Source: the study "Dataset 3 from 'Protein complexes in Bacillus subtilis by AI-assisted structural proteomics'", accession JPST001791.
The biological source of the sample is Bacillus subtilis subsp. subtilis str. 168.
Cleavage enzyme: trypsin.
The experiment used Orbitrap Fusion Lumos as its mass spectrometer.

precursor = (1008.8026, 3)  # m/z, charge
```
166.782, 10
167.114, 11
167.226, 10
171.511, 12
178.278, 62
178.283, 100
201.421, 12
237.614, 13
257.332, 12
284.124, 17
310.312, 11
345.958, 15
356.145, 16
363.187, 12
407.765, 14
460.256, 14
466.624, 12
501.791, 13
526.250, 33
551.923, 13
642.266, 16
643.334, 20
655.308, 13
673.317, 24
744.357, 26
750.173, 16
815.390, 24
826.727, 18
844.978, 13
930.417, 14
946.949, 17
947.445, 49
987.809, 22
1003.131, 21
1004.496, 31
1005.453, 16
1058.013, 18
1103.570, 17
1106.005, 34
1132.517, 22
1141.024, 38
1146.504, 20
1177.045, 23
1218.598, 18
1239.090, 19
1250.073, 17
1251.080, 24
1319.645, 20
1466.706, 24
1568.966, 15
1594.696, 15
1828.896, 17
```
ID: APDIEFAATTDPEEAFTDVDFVM(+15.99)AHIR
Assignment confidence: 90%
Competing matches: none
PTMs: oxidation on M23 | Chemical formula: C134H198N32O46S | Calculated monoisotopic mass: 3023.3859 Da | Error: +0.0 ppm | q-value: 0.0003 | Protein: Maltose-6'-phosphate glucosidase (glvA, P54716) | Location: 62-88 | Measured neutral mass: 3023.386 Da | Order not fixed by the main ion series: A1-D3, I4-E5, T9-D11, P12-A15, D20-V22, M23-R27
Fragment assignments: b3+ at 284.124, internal PEE at 356.145, y6-NH3++ at 363.187, b5+ at 526.250, y5+ at 643.334, b6-H2O+ at 655.308, b6+ at 673.317, b7+ at 744.357, b8+ at 815.390, y16++ at 946.949, p-NH3+++ at 1003.131, y8+ at 1004.496, y9+ at 1103.570, b11+ at 1132.517, y20++ at 1141.024, y10+ at 1218.598, y22++ at 1250.073, y11+ at 1319.645, y12+ at 1466.706, y16-CH4SO+ at 1828.896